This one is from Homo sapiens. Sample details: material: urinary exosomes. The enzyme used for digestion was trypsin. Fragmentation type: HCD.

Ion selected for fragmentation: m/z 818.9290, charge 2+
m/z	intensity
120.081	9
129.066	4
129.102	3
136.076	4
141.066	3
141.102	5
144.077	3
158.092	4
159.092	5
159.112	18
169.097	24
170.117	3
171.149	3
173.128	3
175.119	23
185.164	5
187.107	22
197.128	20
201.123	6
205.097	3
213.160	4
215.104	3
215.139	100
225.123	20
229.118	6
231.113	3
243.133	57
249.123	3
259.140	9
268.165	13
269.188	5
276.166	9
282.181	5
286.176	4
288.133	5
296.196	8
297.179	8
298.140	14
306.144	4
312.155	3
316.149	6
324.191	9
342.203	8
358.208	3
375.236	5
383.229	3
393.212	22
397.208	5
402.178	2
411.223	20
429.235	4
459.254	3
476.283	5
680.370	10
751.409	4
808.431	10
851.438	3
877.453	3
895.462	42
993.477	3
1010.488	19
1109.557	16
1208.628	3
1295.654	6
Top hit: ELVSVVDSGAGFTVTR, high
Modified residues: none | Chemical formula: C71H117N19O25 | Monoisotopic mass: 1635.8468 Da | Matched intensity: 79% | Backbone bonds with an ion: 13 of 15 | Protein match: Uroplakin-2 (UPK2, O00526) | Location: 85-100 | Protein's organism: Homo sapiens
What each peak is: F immonium (120.081), int. GA (129.066), y1-NH3 (158.092), int. VS-CO (159.112), int. VS-H2O (169.097), int. TV-CO (173.128), y1 (175.119), int. LV-CO (185.164), int. VS (187.107), int. TV (201.123), int. GF (205.097), int. LV (213.160), int. VD (215.104), a2 (215.139), b2-H2O (225.123), int. FT-H2O (231.113), b2 (243.133), int. FT (249.123), y2-NH3 (259.140), int. VSV-H2O (268.165), y2 (276.166), int. VSV (286.176), int. GFT-H2O (288.133), int. GFT (306.144), b3-H2O (324.191), b3 (342.203), y3-NH3 (358.208), y3 (375.236), b4-H2O (411.223), b4 (429.235), y4-NH3 (459.254), y4 (476.283), y6 (680.370), y7 (751.409), y8 (808.431), y9-H2O (877.453), y9 (895.462), y10 (1010.488), y11 (1109.557), y12 (1208.628), y13 (1295.654)